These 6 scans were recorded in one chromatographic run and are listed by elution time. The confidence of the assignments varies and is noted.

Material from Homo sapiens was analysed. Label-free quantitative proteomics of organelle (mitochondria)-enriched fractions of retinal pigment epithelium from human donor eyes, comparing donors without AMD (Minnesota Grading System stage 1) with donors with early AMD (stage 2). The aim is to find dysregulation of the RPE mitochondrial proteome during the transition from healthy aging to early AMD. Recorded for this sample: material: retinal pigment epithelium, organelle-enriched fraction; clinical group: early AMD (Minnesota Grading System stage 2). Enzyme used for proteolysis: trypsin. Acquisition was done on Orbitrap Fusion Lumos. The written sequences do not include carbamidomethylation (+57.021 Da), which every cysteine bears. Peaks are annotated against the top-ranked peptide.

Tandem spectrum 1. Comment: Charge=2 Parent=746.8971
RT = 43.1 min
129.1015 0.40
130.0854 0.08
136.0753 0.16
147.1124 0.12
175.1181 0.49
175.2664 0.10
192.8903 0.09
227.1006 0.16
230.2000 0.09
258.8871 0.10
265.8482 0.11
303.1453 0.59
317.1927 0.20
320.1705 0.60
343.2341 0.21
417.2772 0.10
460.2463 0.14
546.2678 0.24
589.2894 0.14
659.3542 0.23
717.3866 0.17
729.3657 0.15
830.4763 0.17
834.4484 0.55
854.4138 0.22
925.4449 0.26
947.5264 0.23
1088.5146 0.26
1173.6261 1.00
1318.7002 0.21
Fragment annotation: y1 (175.1181); y3 (317.1927); y8 (834.4484); y9 (947.5264); y11 (1173.6261); b2 (320.1705); b4 (546.2678); b5 (659.3542); b12 (1318.7002); b2-NH3 (303.1453); int. PE (227.1006); immonium Y (136.0753)
Best candidate: YRPELPPPPEAAR - very likely, 90%
Elemental formula: C68H105N19O19; Theoretical neutral mass: 1491.7834 Da; Share of listed intensity explained: 62%; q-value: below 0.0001; Species: Homo sapiens

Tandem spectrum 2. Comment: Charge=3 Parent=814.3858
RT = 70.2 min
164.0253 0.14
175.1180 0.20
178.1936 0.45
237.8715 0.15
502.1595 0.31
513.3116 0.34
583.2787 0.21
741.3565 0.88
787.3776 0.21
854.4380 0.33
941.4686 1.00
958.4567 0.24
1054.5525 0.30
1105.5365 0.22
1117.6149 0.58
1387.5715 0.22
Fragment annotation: y1 (175.1180); y5 (583.2787); y7 (741.3565); y8 (854.4380); y9 (941.4686); y10 (1054.5525); b6 (787.3776); b11 (1387.5715); int. PECD (502.1595)
Best candidate: LKQQECPECDVLSLGTYSASR - very likely, 90%
Elemental formula: C101H165N29O37S2; Theoretical neutral mass: 2440.1363 Da; Share of listed intensity explained: 63%; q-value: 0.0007; Species: Homo sapiens

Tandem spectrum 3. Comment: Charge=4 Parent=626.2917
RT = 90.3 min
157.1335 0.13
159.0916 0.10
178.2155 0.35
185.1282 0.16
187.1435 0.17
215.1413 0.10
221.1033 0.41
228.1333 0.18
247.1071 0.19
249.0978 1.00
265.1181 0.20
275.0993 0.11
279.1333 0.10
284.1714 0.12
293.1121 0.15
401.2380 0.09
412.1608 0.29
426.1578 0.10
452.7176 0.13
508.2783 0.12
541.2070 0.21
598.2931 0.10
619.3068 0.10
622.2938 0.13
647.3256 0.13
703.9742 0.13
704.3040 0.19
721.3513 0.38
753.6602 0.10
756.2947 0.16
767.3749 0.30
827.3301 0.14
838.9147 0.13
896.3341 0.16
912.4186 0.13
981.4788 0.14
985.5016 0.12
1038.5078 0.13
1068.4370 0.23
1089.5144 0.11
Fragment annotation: y4 (508.2783); y6 (767.3749); y7++ (452.7176); y18++ (981.4788); b2 (249.0978); b3 (412.1608); b4 (541.2070); b7 (756.2947); b8 (827.3301); b19+++ (703.9742); y5-NH3 (619.3068); a2 (221.1033); int. YE-CO (265.1181); int. YE (293.1121); int. SLSL (401.2380); b19+++ isotope (704.3040)
Best candidate: (-17.03)-QHYESGAASFHSLSLHMQDFVK - very likely, 90%
Elemental formula: C112H160N30O34S; Theoretical neutral mass: 2501.1434 Da; Share of listed intensity explained: 51%; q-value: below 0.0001; Species: Homo sapiens

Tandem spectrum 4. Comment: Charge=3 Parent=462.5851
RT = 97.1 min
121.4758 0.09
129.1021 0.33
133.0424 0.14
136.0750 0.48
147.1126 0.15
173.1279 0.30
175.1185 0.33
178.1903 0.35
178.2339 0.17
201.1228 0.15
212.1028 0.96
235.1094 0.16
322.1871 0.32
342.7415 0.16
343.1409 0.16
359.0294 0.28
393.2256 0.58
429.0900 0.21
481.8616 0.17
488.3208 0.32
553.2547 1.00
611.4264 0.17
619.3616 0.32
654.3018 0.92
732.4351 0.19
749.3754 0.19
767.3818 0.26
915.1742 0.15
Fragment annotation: y1 (175.1185); y2 (322.1871); y3 (393.2256); y4 (553.2547); y5 (654.3018); y6 (767.3818); b4 (488.3208); b5 (619.3616); y6-H2O (749.3754); immonium C(cam) (133.0424)
Best candidate: KLFVMLTCAFR - near certain, 99%
Elemental formula: C64H104N16O14S2; Theoretical neutral mass: 1384.7359 Da; Share of listed intensity explained: 49%; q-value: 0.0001; Species: Homo sapiens

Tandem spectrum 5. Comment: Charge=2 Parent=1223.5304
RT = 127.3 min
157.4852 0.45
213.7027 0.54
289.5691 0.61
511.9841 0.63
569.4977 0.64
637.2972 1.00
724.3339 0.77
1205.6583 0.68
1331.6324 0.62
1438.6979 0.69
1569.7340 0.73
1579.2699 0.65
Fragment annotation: y5 (637.2972); y6 (724.3339); y14 (1569.7340)
Best candidate: SLNCSGEEASESLMNLSPFDMK - toss-up, 60%; alternatively none of these - toss-up, 40%

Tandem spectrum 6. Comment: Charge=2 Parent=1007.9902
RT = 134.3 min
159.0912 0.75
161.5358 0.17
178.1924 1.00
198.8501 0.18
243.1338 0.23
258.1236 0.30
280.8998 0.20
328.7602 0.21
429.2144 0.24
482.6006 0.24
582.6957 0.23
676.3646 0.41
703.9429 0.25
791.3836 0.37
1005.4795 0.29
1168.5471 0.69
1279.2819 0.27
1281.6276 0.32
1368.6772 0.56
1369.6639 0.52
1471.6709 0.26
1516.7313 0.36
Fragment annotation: y7 (676.3646); y8 (791.3836); y10 (1005.4795); y11 (1168.5471); y12 (1281.6276); y13 (1368.6772); b2 (243.1338); b3 (429.2144); int. WA (258.1236); immonium W (159.0912)
Best candidate: LEWAFSLYDVDGNGTISK - very likely, 90%
Elemental formula: C92H135N21O30; Theoretical neutral mass: 2013.9684 Da; Share of listed intensity explained: 52%; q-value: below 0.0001; Species: Homo sapiens